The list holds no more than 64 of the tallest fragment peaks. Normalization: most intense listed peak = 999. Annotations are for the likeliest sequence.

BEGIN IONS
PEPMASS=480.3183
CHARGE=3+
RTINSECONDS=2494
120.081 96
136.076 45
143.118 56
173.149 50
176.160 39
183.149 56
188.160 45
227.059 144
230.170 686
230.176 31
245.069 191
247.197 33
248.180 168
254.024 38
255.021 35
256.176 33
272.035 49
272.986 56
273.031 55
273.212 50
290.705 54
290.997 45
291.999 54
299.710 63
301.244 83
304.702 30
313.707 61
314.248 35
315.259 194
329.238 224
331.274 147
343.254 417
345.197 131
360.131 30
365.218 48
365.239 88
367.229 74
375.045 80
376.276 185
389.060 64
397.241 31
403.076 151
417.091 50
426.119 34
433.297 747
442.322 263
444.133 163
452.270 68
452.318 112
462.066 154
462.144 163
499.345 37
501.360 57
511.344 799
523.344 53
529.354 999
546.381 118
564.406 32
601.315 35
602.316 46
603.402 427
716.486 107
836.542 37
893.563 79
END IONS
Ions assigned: 376.276 -> y1, 433.297 -> y2, 546.381 -> y3, 603.402 -> y4, 716.486 -> y5, 329.238 -> b1, 442.322 -> b2, 529.354 -> b3, 836.542 -> b6, 893.563 -> b7, 511.344 -> b3-H2O, 301.244 -> a1, 501.360 -> a3, 365.218 -> int PPLG, 230.170 -> intact tag
Top candidate: (+229.16)-VISPPLGLGK(+229.16)
How sure: near certain, 99%
Alternatives: none found
Chemical formula: C62[13C]8H121N13[15N]2O16; Calculated mass: 1437.9325 Da; Intensity explained: 55%; Cleavages seen: 8 of 9; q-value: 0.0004; Taxon: Rattus norvegicus; Residues the ladder does not order: none

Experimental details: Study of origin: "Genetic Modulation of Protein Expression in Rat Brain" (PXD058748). This sample is of Rattus norvegicus origin. Sample conditions: material: whole brain. The protease here was trypsin. Instrument: Orbitrap Fusion; fragmentation: HCD.